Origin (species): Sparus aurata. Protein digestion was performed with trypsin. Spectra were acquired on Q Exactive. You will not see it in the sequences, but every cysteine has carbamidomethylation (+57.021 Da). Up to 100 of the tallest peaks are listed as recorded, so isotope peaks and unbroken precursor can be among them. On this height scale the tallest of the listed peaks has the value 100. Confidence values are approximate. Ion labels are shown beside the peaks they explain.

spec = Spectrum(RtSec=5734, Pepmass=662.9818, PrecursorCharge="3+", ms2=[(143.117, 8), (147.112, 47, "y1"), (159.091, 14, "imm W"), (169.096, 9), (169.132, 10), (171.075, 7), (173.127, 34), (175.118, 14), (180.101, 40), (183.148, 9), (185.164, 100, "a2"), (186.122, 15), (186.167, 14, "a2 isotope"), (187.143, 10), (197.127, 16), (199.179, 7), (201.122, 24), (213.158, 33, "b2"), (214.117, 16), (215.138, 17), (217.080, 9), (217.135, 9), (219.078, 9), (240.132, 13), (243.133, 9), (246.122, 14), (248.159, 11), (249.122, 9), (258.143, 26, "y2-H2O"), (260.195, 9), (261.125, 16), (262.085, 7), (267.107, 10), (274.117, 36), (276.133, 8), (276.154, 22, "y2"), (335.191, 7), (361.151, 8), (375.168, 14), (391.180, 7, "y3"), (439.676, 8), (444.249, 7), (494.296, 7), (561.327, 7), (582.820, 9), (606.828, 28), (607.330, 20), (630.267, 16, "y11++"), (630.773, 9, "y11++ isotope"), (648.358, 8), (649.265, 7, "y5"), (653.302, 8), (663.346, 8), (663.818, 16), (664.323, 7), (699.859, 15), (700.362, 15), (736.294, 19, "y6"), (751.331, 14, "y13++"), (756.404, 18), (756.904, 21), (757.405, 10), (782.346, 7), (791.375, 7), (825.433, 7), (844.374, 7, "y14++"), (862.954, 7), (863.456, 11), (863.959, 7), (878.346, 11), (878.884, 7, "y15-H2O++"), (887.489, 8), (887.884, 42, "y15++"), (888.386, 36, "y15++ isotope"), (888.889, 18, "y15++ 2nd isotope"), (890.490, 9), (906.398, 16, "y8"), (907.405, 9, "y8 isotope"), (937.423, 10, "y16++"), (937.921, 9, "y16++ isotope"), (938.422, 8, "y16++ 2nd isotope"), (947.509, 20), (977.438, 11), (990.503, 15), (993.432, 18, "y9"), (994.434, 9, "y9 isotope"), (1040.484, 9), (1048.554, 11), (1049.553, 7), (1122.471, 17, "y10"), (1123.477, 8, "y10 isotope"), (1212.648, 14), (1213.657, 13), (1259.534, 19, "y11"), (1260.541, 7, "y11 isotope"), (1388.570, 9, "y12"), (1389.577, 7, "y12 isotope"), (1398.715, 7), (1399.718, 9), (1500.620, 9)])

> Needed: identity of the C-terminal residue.
Residue: lysine (K).

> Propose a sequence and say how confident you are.
IVSWLEHESGLSEEDEK
Confidence: confident
Alternative assignments: none found
Looks chimeric with: IM(+15.99)NVIGEPIDERGPISTK, charge 3, m/z 662.35; its peaks: y2 248.16, b2 261.13, y3 335.19, b3 375.17, y8 887.49, y11 1212.65, y13 1398.72